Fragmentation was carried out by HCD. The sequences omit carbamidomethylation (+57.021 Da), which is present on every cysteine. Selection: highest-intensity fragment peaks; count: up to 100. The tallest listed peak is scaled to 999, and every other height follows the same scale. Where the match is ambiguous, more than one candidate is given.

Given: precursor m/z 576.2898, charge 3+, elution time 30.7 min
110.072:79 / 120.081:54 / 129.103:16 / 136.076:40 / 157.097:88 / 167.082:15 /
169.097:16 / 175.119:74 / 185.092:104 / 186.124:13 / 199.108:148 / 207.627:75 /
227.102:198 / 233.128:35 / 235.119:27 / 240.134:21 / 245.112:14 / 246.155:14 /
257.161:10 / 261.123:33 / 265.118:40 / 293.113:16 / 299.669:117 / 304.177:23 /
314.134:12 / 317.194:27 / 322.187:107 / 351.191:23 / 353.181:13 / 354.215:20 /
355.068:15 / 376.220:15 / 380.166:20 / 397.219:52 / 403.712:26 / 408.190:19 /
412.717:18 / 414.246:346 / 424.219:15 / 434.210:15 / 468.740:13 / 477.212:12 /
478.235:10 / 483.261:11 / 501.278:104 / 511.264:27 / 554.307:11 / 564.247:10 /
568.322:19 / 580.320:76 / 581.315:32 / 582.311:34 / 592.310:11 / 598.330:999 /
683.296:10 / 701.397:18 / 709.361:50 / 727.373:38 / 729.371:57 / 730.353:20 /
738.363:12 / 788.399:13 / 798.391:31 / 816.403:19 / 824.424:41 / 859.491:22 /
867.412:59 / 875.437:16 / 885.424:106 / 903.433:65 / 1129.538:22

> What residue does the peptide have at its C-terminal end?
Arginine (R)

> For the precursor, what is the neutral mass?
Multiplying (m/z − 1.00728) by 3 gives a neutral mass of 1725.848 Da.

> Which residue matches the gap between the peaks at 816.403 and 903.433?
Spacing 87.030 -> serine (S), residue mass 87.032.

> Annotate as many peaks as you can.
598.330: y6; 414.246: y4; 227.102: PE internal; 199.108: PE-CO internal; 299.669: y6(2+); 322.187: b3; 885.424: b8-H2O; 501.278: y5; 185.092: SP internal; 157.097: SP-CO internal; 110.072: imm H; 580.320: y6-H2O; 207.627: y4(2+); 175.119: y1; 903.433: b8; 729.371: b6; 120.081: imm F; 397.219: y4-NH3; 709.361: y7-H2O; 824.424: y8; 136.076: imm Y; 727.373: y7; 233.128: PY-CO internal; 261.123: PY internal; 798.391: b7-H2O; 235.119: HP internal; 317.194: y3; 403.712: y8-H2O(2+); 304.177: b3-H2O; 1129.538: b10; 240.134: PAA internal; 408.190: PYF internal; 816.403: b7; 412.717: y8(2+); 169.097: PA internal; 875.437: a8; 424.219: PSPAA internal; 167.082: SP-H2O internal; 246.155: y2; 353.181: PSPA internal; 314.134: SPE internal

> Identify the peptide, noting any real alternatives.
LAHPYFSSPEPSPAAR (0.99)